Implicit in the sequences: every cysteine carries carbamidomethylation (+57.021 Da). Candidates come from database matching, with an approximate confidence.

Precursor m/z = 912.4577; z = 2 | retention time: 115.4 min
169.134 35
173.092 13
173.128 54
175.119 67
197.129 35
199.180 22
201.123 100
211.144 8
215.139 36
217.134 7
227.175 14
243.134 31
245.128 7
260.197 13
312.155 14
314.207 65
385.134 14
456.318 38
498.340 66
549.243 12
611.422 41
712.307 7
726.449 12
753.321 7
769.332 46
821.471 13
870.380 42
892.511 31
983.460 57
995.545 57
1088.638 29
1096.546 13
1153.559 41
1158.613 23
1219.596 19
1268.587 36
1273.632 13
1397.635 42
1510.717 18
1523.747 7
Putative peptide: TVLIEDGILTGYMQDR, strong
Mods: none; Calculated monoisotopic mass: 1822.9135 Da; Error: -6.9 ppm; Bonds covered: 12 of 15; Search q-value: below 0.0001; From protein: TldD/PmbA family protein (SPO3077, Q5LNX6); Location: 312-327; Taxon: Ruegeria pomeroyi; Observed mass: 1822.901 Da; Residues the ladder does not order: T1-V2, M13-D15
Ions assigned: b_2 (201.123), y_1 (175.119), b_3 (314.207), y_8 (983.460), a_2 (173.128), y_6 (769.332), y_7 (870.380), y_12 (1397.635), y_10 (1153.559), LT internal (215.139), y_11 (1268.587), LT-H2O internal (197.129), IE internal (243.134), LI-CO internal (199.180), y_13 (1510.717), LI internal (227.175), y_9 (1096.546), y_4 (549.243), y_5 (712.307)

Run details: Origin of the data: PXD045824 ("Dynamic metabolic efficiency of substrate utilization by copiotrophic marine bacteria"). Species listed for the study: Alteromonas macleodii and Ruegeria pomeroyi DSS-3. Sample details: strain: DSS-3; material: cells; medium: acetate. Digestion protease: trypsin. MS instrument: Orbitrap Fusion.